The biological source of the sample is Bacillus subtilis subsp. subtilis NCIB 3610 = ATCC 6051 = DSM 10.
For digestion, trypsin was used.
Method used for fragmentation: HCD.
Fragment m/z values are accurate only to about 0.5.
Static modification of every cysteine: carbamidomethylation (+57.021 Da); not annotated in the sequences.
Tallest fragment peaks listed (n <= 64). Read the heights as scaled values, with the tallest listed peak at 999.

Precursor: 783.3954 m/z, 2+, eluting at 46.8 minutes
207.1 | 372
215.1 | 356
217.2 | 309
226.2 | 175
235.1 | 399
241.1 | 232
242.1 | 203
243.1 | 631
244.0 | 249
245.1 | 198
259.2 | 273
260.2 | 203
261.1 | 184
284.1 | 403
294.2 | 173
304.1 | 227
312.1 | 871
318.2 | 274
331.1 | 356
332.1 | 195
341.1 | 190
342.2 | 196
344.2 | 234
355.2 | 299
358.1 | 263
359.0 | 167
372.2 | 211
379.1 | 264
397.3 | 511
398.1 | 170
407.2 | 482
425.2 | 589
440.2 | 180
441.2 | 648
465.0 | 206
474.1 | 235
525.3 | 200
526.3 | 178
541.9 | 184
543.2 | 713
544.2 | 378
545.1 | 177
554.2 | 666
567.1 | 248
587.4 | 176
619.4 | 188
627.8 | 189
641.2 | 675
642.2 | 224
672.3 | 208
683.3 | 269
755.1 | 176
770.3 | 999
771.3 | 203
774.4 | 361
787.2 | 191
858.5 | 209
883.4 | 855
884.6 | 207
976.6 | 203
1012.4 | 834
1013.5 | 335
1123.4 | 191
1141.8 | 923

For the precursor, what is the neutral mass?
1564.776 Da; that is (m/z − 1.00728) times 2.

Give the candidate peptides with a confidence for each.
[Gln->pyro-Glu]-QVTLEELESIHER
Posterior probability: 99%
Not ruled out: nothing close

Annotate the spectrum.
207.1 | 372 ?
215.1 | 356 ?
217.2 | 309 ?
226.2 | 175 ?
235.1 | 399 ?
241.1 | 232 ?
242.1 | 203 ?
243.1 | 631 ?
244.0 | 249 ?
245.1 | 198 ?
259.2 | 273 ?
260.2 | 203 ?
261.1 | 184 ?
284.1 | 403 a(3)
294.2 | 173 b(3)-H2O
304.1 | 227 y(2)
312.1 | 871 b(3)
318.2 | 274 ?
331.1 | 356 ?
332.1 | 195 ?
341.1 | 190 ?
342.2 | 196 ?
344.2 | 234 ?
355.2 | 299 ?
358.1 | 263 ?
359.0 | 167 ?
372.2 | 211 ?
379.1 | 264 ?
397.3 | 511 ?
398.1 | 170 ?
407.2 | 482 b(4)-H2O
425.2 | 589 b(4)
440.2 | 180 ?
441.2 | 648 y(3)
465.0 | 206 ?
474.1 | 235 ?
525.3 | 200 ?
526.3 | 178 ?
541.9 | 184 ?
543.2 | 713 ?
544.2 | 378 ?
545.1 | 177 ?
554.2 | 666 y(4) or b(5)
567.1 | 248 ?
587.4 | 176 ?
619.4 | 188 ?
627.8 | 189 y(10)^2+
641.2 | 675 y(5)
642.2 | 224 y(5) isotope
672.3 | 208 ?
683.3 | 269 b(6)
755.1 | 176 ?
770.3 | 999 y(6)
771.3 | 203 y(6) isotope
774.4 | 361 prec-H2O^2+
787.2 | 191 ?
858.5 | 209 ?
883.4 | 855 y(7)
884.6 | 207 ?
976.6 | 203 ?
1012.4 | 834 y(8)
1013.5 | 335 y(8) isotope
1123.4 | 191 ?
1141.8 | 923 ?